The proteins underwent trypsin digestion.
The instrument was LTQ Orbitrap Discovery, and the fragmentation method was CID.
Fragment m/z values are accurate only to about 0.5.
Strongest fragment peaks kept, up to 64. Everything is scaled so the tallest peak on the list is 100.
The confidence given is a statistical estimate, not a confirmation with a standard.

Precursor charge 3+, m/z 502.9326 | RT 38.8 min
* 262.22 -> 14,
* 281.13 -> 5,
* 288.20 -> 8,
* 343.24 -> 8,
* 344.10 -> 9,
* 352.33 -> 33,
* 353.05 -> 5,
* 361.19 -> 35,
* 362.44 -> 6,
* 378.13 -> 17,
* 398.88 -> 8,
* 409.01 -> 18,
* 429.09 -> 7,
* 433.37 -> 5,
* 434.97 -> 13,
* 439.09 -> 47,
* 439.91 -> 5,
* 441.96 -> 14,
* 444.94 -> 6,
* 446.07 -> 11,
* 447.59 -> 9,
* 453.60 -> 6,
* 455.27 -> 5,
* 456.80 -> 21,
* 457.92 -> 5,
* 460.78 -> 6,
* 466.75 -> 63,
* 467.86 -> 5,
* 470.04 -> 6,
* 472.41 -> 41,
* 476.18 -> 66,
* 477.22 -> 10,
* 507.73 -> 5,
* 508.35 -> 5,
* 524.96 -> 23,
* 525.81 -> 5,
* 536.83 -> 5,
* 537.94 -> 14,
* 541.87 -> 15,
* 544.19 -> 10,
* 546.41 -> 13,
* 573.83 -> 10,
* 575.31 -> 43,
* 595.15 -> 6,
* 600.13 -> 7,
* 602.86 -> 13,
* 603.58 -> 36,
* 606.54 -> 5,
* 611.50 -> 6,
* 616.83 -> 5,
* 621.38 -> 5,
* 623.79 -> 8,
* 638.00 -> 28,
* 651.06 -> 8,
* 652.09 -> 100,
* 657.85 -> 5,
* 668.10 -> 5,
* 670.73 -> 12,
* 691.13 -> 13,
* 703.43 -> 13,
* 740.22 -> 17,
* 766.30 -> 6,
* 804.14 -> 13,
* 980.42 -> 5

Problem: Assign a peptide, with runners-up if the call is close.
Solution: [Carbamidomethyl]-M[Oxidation]PNQFLKVDVSR (prob. 90%)

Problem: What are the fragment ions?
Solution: 262.22 [y2], 361.19 [y3], 476.18 [y4], 575.31 [y5], 288.20 [y5^2+], 703.43 [y6], 352.33 [y6^2+], 409.01 [y7^2+], 546.41 [y9^2+], 603.58 [y10^2+], 652.09 [y11^2+], 434.97 [y11^3+], 544.19 [b4], 691.13 [b5], 466.75 [b7^2+], 573.83 [b9^2+], 657.85 [b11-H2O^2+], 343.24 [y6-H2O^2+ or y3-H2O], 477.22 [y4 iso1]

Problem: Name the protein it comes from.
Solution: Ryanodine receptor 2 (Ryr2, E9Q401), residues 1600 to 1611.

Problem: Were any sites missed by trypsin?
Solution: Cleavage was missed after K7, for a total of 1.